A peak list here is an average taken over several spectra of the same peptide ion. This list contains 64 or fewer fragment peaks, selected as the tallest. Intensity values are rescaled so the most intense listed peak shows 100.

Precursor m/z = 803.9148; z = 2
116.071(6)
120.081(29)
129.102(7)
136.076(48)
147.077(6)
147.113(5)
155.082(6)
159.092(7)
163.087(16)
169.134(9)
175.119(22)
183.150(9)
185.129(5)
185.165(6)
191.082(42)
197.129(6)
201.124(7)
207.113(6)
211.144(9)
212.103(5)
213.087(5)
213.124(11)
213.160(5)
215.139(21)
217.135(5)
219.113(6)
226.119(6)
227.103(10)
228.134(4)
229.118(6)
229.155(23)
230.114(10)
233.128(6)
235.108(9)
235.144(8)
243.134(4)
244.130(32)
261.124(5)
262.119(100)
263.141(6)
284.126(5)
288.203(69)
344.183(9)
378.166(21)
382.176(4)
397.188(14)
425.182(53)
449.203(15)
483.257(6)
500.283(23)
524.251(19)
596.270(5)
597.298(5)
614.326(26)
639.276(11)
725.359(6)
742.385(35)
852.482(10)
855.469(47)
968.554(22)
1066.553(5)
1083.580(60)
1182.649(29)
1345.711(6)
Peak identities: 175.12 is y1 +R; 288.20 is y2 +I; 500.28 is y4 +PD; 614.33 is y5 +N; 742.39 is y6 +Q; 855.47 is y7 +L; 968.55 is y8 +I; 1083.58 is y9 +D; 1182.65 is y10 +V; 1345.71 is y11 +Y; 191.08 is b1 +[+43.0058]-F; 262.12 is b2 +A; 425.18 is b3 +Y; 524.25 is b4 +V; 639.28 is b5 +D; 483.26 is y4-NH3; 597.30 is y5-NH3; 725.36 is y6-NH3; 1066.55 is y9-NH3; 163.09 is a1; 397.19 is a3; 201.12 is DI-CO internal; 207.11 is AY-CO internal; 212.10 is NP internal; 213.09 is PD internal; 229.12 is DI internal; 235.11 is AY internal; 235.14 is YV-CO internal; 263.14 is YV internal; 378.17 is YVD internal; 449.20 is AYVD internal; 120.08 is F immonium; 136.08 is Y immonium
Rank 1: [+43.0058]-FAYVDILQNPDIR (0.99)
Modified residues: carbamylation on the N-terminus
Monoisotopic mass: 1605.8151 Da
Protein's organism: Escherichia coli
Stretches of unproven order: P10-D11

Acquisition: Organism of origin: Escherichia coli. How were the ions fragmented? By HCD.